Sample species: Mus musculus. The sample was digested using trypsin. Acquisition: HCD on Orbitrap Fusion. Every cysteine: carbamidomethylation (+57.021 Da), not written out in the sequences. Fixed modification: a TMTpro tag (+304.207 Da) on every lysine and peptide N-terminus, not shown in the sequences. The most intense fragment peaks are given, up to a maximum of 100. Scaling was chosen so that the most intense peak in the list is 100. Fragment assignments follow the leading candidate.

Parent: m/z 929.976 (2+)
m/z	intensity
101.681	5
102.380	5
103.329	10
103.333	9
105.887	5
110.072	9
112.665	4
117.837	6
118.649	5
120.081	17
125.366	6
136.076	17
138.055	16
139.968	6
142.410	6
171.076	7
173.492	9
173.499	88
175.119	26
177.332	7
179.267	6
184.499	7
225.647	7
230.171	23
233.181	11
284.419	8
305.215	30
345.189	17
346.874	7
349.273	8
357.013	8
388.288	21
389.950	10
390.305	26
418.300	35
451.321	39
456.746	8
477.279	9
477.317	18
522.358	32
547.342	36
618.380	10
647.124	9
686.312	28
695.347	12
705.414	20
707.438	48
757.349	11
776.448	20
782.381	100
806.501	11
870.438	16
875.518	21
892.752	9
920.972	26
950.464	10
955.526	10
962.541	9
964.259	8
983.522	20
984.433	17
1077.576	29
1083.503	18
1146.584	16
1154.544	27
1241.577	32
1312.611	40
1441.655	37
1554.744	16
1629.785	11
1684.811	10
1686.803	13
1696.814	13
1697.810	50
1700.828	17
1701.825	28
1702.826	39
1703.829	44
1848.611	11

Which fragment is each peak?
782.38: y8 | 1312.61: y14 | 1441.66: y15 | 547.34: b2 | 418.30: b1 | 1241.58: y13 | 305.22: tag ion | 1077.58: b8 | 1154.54: y12 | 920.97: precursor-H2O++ | 175.12: y1 | 390.31: a1 | 875.52: b6 | 776.45: b5 | 705.41: b4 | 1083.50: y11 | 984.43: y10 | 120.08: imm. F | 1146.58: b9-H2O | 695.35: y7 | 618.38: b3 | 962.54: b7

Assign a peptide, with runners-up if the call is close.
LEASAVSDSGSFAASR, probability 99%

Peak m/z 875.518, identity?
The ion b6 accounts for m/z 875.518: the first 6 residues (LEASAV), charge 1+.